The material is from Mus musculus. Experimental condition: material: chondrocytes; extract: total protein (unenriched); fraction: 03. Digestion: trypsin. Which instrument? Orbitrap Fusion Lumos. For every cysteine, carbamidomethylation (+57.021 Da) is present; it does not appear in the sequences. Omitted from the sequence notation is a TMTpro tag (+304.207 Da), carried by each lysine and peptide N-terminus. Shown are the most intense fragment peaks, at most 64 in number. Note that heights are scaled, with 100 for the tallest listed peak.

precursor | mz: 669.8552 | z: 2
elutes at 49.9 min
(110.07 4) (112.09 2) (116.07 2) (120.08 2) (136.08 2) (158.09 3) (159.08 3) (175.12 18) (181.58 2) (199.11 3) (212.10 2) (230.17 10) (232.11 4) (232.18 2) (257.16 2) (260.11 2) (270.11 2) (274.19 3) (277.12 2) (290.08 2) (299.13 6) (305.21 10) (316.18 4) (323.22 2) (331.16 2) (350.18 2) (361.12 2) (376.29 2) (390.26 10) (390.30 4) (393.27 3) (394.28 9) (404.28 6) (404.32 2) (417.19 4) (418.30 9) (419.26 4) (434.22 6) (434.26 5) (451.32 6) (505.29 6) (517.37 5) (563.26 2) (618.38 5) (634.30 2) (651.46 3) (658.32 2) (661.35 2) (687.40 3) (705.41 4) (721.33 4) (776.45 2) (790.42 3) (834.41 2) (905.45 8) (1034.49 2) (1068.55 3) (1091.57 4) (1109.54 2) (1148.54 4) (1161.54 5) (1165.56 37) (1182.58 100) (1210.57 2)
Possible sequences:
#1 EALSAECVR: 99%
Matched intensity: 25% | From protein: Tyrosine--tRNA ligase, mitochondrial (Yars2, Q8BYL4) | Location: 125-133 | Measured neutral mass: 1337.696 Da | Order not shown by the fragments: none
Interpreted peaks:
112.09	Imm-R-NH3
158.09	y1-NH3
175.12	y1
257.16	y2-NH3
274.19	y2
305.21	cleaved tag
361.12	int(AEC)
417.19	y3-NH3
434.22	y3
434.26	b1
505.29	b2
563.26	y4
618.38	b3
634.30	y5
687.40	b4-H2O
705.41	b4
721.33	y6
776.45	b5
834.41	y7
905.45	y8